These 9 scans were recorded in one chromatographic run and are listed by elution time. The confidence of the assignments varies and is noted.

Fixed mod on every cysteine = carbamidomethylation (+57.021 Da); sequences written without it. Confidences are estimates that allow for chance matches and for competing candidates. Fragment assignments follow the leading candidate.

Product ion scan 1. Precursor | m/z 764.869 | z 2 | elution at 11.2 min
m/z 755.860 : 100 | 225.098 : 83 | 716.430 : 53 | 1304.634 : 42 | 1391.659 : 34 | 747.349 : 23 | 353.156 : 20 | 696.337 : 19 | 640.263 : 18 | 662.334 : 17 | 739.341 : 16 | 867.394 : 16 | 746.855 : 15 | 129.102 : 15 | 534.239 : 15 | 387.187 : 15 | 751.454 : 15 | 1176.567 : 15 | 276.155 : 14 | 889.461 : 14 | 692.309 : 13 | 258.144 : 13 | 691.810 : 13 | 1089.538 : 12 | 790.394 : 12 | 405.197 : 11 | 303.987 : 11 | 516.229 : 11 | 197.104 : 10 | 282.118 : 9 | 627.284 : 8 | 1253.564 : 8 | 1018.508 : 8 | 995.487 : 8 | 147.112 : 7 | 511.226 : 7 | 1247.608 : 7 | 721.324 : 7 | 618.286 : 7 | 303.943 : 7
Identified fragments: 147.112 [y1+ +K] | 276.155 [y2+ +E] | 405.197 [y3+ +E] | 534.239 [y4+ +E] | 662.334 [y5+ +K] | 790.394 [y6+ +Q] | 889.461 [y7+ +V] | 1018.508 [y8+ +E] | 1089.538 [y9+ +A] | 1176.567 [y10+ +S] | 1247.608 [y11+ +A] | 1304.634 [y12+ +G] | 1391.659 [y13+ +S] | 696.337 [y13++] | 225.098 [b2+ +HS] | 282.118 [b3+ +G] | 353.156 [b4+ +A] | 511.226 [b6+ +SA] | 640.263 [b7+ +E] | 739.341 [b8+ +V] | 867.394 [b9+ +Q] | 995.487 [b10+ +K] | 1253.564 [b12+ +EE] | 627.284 [b12++] | 691.810 [b13++ +E] | 129.102 [y1-H2O+] | 258.144 [y2-H2O+] | 387.187 [y3-H2O+] | 516.229 [y4-H2O+] | 721.324 [b8-H2O+] | 618.286 [b12-H2O++] | 197.104 [a2+] | 755.860 [precursor-H2O++] | 692.309 [b13++ isotope]
Top hit: HSGASAEVQKEEEK
Probability: 0.99
Explained intensity: 84%
Backbone bonds with an ion: 13 of 13
Protein match: DnaJ homolog subfamily C member 7 (DNAJC7, Q99615)
Protein's organism: Homo sapiens
Stretches of unproven order: none

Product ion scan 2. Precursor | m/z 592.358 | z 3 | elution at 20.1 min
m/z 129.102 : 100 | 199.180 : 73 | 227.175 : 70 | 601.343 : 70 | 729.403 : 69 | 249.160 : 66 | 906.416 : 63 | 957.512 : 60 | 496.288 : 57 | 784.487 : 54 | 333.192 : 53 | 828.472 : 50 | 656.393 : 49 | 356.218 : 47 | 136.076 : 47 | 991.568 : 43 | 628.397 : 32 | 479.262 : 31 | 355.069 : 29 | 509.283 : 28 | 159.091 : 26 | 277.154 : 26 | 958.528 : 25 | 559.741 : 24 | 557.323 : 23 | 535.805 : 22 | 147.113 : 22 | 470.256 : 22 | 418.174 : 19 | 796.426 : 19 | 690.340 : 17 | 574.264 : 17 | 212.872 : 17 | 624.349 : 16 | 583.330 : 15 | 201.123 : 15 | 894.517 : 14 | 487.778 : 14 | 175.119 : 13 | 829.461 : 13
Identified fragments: 147.113 [y1+ +K] | 509.283 [y4+ +PHQ] | 894.517 [y8+] | 991.568 [y9+ +P] | 496.288 [y9++] | 557.323 [b5+] | 656.393 [b6+ +V] | 784.487 [b7+ +K] | 129.102 [y1-H2O+] | 487.778 [y9-NH3++] | 628.397 [a6+]
Top hit: RGLVMVKPGSIKPHQK
Probability: 0.90
Explained intensity: 30%
Backbone bonds with an ion: 6 of 15
Protein match: Elongation factor Tu, mitochondrial (TUFM, P49411)
Protein's organism: Homo sapiens
Stretches of unproven order: R1-M5, G9-K12, P13-Q15

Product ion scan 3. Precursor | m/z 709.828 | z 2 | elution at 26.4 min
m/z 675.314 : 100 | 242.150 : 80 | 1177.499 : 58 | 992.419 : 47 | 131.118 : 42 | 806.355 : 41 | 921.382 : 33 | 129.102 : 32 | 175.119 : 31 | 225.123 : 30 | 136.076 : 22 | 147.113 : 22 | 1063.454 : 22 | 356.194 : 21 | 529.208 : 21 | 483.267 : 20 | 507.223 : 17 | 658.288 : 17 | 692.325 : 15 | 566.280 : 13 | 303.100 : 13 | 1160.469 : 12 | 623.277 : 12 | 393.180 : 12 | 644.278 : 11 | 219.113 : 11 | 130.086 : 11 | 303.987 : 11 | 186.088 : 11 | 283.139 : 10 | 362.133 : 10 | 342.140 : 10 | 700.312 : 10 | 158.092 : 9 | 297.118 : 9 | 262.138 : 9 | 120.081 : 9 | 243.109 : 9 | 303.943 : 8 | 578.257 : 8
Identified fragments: 147.113 [y1+ +K] | 262.138 [y2+ +D] | 393.180 [y3+ +M] | 507.223 [y4+ +N] | 578.257 [y5+ +A] | 675.314 [y6+ +P] | 806.355 [y7+ +M] | 921.382 [y8+ +D] | 992.419 [y9+ +A] | 1063.454 [y10+ +A] | 1177.499 [y11+ +N] | 242.150 [b2+ +LQ] | 356.194 [b3+ +N] | 129.102 [y1-H2O+] | 130.086 [y1-NH3+] | 658.288 [y6-NH3+] | 1160.469 [y11-NH3+] | 644.278 [y12-H2O++] | 225.123 [b2-NH3+] | 158.092 [internal NA-CO] | 186.088 [internal NA] | 243.109 [internal QN] | 283.139 [internal PAN] | 529.208 [internal PANMD]
Top hit: LQNAADMPANMDK
Probability: 0.99
Explained intensity: 72%
Backbone bonds with an ion: 11 of 12
Protein match: Cytosolic purine 5'-nucleotidase (NT5C2, P49902)
Protein's organism: Homo sapiens
Stretches of unproven order: L1-Q2

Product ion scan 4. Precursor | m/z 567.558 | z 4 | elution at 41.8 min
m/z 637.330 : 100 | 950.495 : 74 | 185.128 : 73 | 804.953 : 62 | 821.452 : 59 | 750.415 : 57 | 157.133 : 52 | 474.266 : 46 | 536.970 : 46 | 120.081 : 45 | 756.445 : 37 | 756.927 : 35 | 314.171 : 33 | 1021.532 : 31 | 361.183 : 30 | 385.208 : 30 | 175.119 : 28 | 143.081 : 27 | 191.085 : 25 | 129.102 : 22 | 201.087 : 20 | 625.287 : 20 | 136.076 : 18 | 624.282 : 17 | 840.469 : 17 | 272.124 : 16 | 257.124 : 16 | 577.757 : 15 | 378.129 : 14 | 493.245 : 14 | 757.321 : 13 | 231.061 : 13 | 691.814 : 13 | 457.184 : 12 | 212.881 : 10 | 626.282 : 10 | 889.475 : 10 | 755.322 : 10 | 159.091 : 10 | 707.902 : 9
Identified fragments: 175.119 [y1+ +R] | 707.902 [y12++] | 804.953 [y14++ +PP] | 536.970 [y14+++] | 840.469 [y15++ +A] | 457.184 [b6-H2O+] | 191.085 [a2+]
Top hit: SMGGAAIAPPTSLVEKDKELPR
Probability: 0.60
Likely interfering peptide: DDFMMGASMK/2 at m/z 566.73, with 231.061 [b2+] | 378.129 [b3+] | 493.245 [y5+] | 624.282 [y6+] | 755.322 [y7+]

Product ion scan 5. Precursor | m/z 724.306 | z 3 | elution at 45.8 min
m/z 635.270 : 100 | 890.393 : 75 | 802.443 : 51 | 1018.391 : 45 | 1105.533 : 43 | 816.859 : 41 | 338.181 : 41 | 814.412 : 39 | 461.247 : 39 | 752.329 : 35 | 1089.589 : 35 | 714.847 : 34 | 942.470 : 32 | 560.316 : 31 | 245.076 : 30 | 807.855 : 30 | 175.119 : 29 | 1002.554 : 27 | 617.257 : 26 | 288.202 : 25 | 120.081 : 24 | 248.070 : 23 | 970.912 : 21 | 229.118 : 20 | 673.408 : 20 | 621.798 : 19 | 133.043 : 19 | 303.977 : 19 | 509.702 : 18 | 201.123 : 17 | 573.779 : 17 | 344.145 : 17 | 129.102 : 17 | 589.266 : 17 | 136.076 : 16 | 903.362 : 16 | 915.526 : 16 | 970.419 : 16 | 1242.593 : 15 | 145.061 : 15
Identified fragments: 175.119 [y1+ +R] | 338.181 [y2+ +Y] | 814.412 [y6+] | 942.470 [y7+ +Q] | 1105.533 [y8+ +Y] | 1242.593 [y9+ +H] | 621.798 [y9++] | 752.329 [y11++ +CT] | 816.859 [y12++ +E] | 890.393 [y13++ +F] | 970.419 [y14++ +C] | 145.061 [b2+ +GS] | 807.855 [y12-H2O++] | 248.070 [internal SC] | 120.081 [immonium F] | 133.043 [immonium C(cam)] | 136.076 [immonium Y] | 970.912 [y14++ isotope]
Top hit: GSSCFECTHYQSFLEYR
Probability: 0.99
Explained intensity: 46%
Backbone bonds with an ion: 11 of 16
Protein match: Catechol O-methyltransferase (COMT, P21964)
Protein's organism: Homo sapiens
Stretches of unproven order: G1-S2, C7-T8, S12-E15

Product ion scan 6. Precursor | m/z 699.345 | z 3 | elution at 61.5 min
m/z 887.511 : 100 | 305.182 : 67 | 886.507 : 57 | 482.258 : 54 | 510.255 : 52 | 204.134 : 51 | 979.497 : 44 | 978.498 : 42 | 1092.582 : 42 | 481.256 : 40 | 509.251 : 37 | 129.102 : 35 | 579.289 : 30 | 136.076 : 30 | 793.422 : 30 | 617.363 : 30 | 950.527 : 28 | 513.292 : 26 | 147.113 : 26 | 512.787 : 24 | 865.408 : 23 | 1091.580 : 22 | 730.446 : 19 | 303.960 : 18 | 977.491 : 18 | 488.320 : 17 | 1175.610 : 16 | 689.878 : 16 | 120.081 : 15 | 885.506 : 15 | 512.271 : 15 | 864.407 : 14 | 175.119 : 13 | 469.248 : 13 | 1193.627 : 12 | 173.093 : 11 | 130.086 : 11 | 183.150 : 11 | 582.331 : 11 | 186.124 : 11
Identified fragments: 175.119 [y1+ +R] | 488.320 [y4+ +ISL] | 617.363 [y5+ +E] | 730.446 [y6+ +L] | 950.527 [y8+ +GY] | 136.076 [immonium Y]
Top hit: YSGEHWAESVGYLEISLR
Probability: 0.90
Explained intensity: 12%
Backbone bonds with an ion: 5 of 17
Protein match: Cartilage-associated protein (CRTAP, O75718)
Protein's organism: Homo sapiens
Stretches of unproven order: Y1-V10, G11-Y12, I15-L17

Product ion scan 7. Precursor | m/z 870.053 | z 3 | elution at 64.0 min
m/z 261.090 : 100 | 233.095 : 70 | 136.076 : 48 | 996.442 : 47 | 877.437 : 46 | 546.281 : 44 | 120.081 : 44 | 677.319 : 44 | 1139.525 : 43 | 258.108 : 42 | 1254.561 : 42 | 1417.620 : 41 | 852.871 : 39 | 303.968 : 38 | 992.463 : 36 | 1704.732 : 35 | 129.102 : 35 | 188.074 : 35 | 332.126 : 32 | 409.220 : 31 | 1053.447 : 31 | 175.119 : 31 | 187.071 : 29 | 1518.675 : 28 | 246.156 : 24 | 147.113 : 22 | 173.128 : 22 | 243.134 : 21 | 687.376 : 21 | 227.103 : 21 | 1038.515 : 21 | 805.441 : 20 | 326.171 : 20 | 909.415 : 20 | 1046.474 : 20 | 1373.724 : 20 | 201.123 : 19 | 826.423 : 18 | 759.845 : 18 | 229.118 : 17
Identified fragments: 175.119 [y1+ +R] | 246.156 [y2+ +A] | 409.220 [y3+ +Y] | 546.281 [y4+ +H] | 677.319 [y5+ +M] | 877.437 [y7+ +SI] | 992.463 [y8+ +D] | 1139.525 [y9+ +F] | 1254.561 [y10+ +D] | 1417.620 [y11+ +Y] | 1518.675 [y12+ +T] | 759.845 [y12++] | 1704.732 [y14+ +GE] | 852.871 [y14++] | 909.415 [y15++ +L] | 996.442 [y17++ +SS] | 261.090 [b2+ +ME] | 332.126 [b3+ +A] | 233.095 [a2+] | 173.128 [internal SL-CO] | 187.071 [internal GE] | 201.123 [internal SL] | 229.118 [internal EV] | 258.108 [internal EAG] | 120.081 [immonium F] | 136.076 [immonium Y]
Top hit: MEAGEVSSLGETYDFDSIMHYAR
Probability: 0.99
Explained intensity: 74%
Backbone bonds with an ion: 16 of 22
Protein match: Tolloid-like protein 2 (TLL2, Q9Y6L7)
Protein's organism: Homo sapiens
Stretches of unproven order: M1-E2, G4-V6, G10-E11, S17-I18

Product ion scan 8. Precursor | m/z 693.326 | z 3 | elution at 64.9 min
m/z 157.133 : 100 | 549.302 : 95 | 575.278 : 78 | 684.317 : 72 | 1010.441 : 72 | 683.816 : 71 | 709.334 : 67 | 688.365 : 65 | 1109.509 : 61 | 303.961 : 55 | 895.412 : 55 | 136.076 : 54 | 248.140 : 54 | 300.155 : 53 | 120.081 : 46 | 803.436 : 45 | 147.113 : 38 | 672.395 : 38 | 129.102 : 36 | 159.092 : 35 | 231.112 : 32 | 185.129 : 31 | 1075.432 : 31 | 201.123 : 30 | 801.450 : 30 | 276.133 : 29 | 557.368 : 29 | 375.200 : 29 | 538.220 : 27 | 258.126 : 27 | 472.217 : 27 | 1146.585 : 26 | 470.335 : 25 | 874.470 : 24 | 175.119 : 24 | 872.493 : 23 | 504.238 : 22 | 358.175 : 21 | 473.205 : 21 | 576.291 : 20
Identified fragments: 175.119 [y1+ +R] | 375.200 [y3+ +AE] | 504.238 [y4+ +E] | 575.278 [y5+ +A] | 688.365 [y6+ +L] | 801.450 [y7+ +L] | 872.493 [y8+ +A] | 1075.432 [b10+] | 538.220 [b10++] | 358.175 [y3-NH3+]
Top hit: [+42.0106]-MDNSGKEAEAMALLAEAER
Probability: 0.90
Explained intensity: 20%
Backbone bonds with an ion: 8 of 18
Protein match: Alpha-soluble NSF attachment protein (NAPA, P54920)
Protein's organism: Homo sapiens
Stretches of unproven order: M1-A10, A17-E18

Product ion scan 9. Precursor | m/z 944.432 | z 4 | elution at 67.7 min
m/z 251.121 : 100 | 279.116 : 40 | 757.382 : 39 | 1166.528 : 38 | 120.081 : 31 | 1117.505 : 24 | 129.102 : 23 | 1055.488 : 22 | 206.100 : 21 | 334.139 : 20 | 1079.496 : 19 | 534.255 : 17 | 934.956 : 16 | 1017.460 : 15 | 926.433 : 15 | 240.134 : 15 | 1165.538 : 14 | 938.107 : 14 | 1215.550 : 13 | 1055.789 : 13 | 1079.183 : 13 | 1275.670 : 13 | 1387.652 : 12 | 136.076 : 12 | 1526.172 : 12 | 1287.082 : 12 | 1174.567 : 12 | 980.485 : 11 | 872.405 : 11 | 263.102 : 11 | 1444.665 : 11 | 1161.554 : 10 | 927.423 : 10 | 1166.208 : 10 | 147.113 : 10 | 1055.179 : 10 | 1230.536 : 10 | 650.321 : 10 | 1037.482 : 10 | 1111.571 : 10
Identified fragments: 147.113 [y1+ +K] | 757.382 [y7+] | 872.405 [y8+ +D] | 1174.567 [y11+ +SSK] | 1165.538 [y20++] | 1017.460 [y26+++] | 1166.208 [y30+++] | 279.116 [b2+ +MF] | 129.102 [y1-H2O+] | 251.121 [a2+] | 263.102 [internal FD] | 334.139 [internal FDA] | 120.081 [immonium F] | 136.076 [immonium Y]
Top hit: MFFDALYDEDVVKEDAFYSWESSKDPAEQQGK
Probability: 0.60

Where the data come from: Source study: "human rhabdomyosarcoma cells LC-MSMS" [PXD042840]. Sample from Homo sapiens. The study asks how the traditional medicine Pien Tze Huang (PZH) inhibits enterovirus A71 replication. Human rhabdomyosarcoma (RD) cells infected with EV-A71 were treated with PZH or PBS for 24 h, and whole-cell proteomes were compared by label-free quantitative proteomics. The sample: run type: blank. Proteins were digested with trypsin. Peptides were fragmented with HCD and the spectra were recorded on Q Exactive HF.